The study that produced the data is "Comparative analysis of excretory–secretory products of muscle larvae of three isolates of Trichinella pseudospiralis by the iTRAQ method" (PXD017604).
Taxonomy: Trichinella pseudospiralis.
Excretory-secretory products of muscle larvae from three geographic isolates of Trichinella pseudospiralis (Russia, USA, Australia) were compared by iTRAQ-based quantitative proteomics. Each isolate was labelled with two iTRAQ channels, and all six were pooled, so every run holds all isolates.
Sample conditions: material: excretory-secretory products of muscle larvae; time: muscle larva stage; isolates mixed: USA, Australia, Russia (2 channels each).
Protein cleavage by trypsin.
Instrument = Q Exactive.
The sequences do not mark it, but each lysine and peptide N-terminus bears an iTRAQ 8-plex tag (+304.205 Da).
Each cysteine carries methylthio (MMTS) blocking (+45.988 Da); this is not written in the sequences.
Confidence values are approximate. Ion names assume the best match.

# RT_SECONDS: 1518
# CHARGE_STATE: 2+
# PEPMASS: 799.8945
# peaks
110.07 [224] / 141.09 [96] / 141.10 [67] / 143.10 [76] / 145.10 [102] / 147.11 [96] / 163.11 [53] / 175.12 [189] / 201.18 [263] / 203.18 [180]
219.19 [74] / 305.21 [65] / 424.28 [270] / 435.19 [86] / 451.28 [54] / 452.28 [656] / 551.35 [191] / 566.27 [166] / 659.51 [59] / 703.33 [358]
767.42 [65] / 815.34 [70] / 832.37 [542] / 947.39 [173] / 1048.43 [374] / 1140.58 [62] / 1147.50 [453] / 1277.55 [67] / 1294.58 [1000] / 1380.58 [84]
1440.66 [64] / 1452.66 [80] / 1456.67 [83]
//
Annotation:
110.07	Imm-H
175.12	y(1)
424.28	a(1)
435.19	y(3)-NH3
452.28	b(1)
551.35	b(2)
566.27	y(4)
703.33	y(5)
767.42	b(4)
815.34	y(6)-NH3
832.37	y(6)
947.39	y(7)
1048.43	y(8)
1147.50	y(9)
Proposed sequence: FVTDEHNNYR
Chance of being right: 0.99
Mods: only the fixed ones
Molecular formula: C63[13C]7H103N20[15N]O22
Cleavages seen: 7 of 9
Precursor neutral mass: 1597.774 Da
Order not fixed by the main ion series: N7-Y9